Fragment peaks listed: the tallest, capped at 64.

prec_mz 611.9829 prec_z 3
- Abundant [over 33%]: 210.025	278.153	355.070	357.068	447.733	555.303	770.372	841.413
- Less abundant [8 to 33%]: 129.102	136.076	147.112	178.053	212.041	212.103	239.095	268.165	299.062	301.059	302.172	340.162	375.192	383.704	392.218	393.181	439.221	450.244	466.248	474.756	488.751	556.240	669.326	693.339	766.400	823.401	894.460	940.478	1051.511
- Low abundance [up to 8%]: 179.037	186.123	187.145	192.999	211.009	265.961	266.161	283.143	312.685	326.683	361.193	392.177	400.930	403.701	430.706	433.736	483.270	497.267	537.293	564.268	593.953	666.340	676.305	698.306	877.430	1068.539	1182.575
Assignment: HKFAAPNQVATIYDMK, 99%
Modified residues: none; Theoretical neutral mass: 1832.9243 Da; Error: +1.4 ppm; Matched intensity: 57%; Bond coverage: 12 of 15; Order not shown by the fragments: H1-K2, F3-A5
Assignments: 147.112 [y1], 278.153 [y2], 393.181 [y3], 556.240 [y4], 669.326 [y5], 770.372 [y6], 841.413 [y7], 940.478 [y8], 1068.539 [y9], 1182.575 [y10], 266.161 [b2], 555.303 [b5], 326.683 [b6(2+)], 766.400 [b7], 383.704 [b7(2+)], 894.460 [b8], 447.733 [b8(2+)], 497.267 [b9(2+)], 129.102 [y1-H2O], 823.401 [y7-H2O], 1051.511 [y9-NH3], 537.293 [b5-H2O], 375.192 [b7-NH3(2+)], 877.430 [b8-NH3], 439.221 [b8-NH3(2+)], 488.751 [b9-NH3(2+)], 212.103 [internal PN], 340.162 [internal PNQ], 136.076 [imm. Y]

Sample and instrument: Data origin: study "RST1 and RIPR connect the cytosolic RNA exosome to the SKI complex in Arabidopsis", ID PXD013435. The sample was obtained from Arabidopsis thaliana. Sample conditions: strain: Col-0; material: flower buds. Digestion was done with trypsin. Data were collected on Q Exactive.